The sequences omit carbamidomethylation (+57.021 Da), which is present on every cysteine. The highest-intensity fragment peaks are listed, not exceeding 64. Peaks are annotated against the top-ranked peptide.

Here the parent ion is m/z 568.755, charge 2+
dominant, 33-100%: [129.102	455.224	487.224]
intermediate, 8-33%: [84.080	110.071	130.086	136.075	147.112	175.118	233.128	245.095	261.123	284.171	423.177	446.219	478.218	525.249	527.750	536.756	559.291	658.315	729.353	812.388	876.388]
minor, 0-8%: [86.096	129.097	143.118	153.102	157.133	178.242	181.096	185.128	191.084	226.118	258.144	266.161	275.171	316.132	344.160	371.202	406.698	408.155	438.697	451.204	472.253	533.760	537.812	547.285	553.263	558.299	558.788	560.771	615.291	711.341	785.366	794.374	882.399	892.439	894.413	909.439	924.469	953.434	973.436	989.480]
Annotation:
y1	147.112
y2	284.171
y3	371.202
y4	472.253
y6	658.315
y7	729.353
y8	876.388
y8++	438.697
y9	973.436
y9++	487.224
b2	261.123
b3	408.155
y1-H2O	129.102
y1-NH3	130.086
y2-H2O	266.161
y4-NH3	455.224
y7-H2O	711.341
y8-CH4SO	812.388
y8-CH4SO++	406.698
y9-CH4SO	909.439
y9-H2O++	478.218
b3-CH4SO	344.160
a2	233.128
p-CH4SO++	536.756
internal-PM(ox)	245.095
internal-PM(ox)A	316.132
immonium K-NH3	84.080
immonium H	110.071
immonium Y	136.075
Suggested sequence: YPM(ox)AGETSHK
Estimated confidence: 0.99
Other contenders: none
Share of listed intensity explained: 74%
Bond coverage: 8 of 9
Residues whose order the peaks leave open: G5-E6

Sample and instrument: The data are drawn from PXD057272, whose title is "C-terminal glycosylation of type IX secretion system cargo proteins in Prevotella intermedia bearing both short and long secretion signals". The sample originates from Prevotella intermedia ATCC 25611 = DSM 20706. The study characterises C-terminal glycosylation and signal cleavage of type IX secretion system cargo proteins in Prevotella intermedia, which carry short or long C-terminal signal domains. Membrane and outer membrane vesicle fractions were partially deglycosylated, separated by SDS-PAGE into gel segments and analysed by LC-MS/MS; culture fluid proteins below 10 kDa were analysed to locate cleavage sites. Recorded for this sample: strain: ATCC 25611; medium: brain-heart infusion and tryptic soy broth with hemin, vitamin K and cysteine; time: 24 h growth. Digested with trypsin. The instrument was Orbitrap Fusion Lumos.